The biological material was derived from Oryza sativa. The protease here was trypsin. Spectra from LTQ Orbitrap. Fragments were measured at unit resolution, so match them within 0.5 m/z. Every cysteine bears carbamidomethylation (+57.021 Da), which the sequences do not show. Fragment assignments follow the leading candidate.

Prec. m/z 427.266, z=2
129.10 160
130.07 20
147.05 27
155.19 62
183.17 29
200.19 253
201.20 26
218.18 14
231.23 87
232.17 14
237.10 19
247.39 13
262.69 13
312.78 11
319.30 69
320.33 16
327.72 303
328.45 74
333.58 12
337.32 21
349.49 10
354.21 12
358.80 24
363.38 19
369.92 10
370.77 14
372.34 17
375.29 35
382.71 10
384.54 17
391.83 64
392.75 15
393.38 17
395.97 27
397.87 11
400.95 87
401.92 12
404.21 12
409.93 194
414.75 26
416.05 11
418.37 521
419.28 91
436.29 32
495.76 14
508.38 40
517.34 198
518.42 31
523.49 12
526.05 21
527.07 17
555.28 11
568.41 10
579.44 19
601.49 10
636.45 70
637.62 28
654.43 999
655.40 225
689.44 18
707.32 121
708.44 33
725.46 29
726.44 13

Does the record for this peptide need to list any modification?
No.

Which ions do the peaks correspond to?
- y6, 654.43
- y6++, 327.72
- b2, 200.19
- y6 isotope, 655.40
- y5, 517.34
- y1-H2O, 129.10
- b7, 707.32
- b3-H2O, 319.30
- y7++, 391.83
- b7 isotope, 708.44
- b4, 436.29
- y5 isotope, 518.42
- b2-NH3, 183.17
- y1, 147.05
- b3, 337.32

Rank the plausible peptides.
AKHVSLAK (secure)